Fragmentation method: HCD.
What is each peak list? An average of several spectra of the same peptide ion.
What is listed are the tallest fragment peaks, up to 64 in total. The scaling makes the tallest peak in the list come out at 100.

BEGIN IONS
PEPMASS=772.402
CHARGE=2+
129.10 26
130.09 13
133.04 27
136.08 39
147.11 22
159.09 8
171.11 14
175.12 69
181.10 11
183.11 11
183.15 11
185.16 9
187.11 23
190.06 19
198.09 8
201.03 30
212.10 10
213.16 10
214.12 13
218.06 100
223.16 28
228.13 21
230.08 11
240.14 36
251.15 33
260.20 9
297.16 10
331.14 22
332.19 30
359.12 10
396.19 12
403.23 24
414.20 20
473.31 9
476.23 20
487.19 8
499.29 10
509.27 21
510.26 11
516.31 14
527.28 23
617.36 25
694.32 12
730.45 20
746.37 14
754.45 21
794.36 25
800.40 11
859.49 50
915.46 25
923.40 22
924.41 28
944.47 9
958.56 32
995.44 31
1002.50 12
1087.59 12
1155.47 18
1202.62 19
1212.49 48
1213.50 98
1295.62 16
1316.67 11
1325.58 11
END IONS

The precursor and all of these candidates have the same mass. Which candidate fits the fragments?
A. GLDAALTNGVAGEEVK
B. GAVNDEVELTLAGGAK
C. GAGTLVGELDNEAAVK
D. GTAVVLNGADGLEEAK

Result: B, GAVNDEVELTLAGGAK. How many b and y ions match? 2 for A, 12 for B, 3 for C and 2 for D.

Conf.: secure
Assigned peaks:
ion	m/z
y(1)+	147.11
y(4)+	332.19
y(5)+	403.23
y(6)+	516.31
y(7)+	617.36
y(8)+	730.45
y(9)+	859.49
y(10)+	958.56
y(11)+	1087.59
y(12)+	1202.62
y(13)+	1316.67
b(3)+	228.13
y(1)-H2O+	129.10
y(1)-NH3+	130.09
y(6)-NH3+	499.29
int NDE	359.12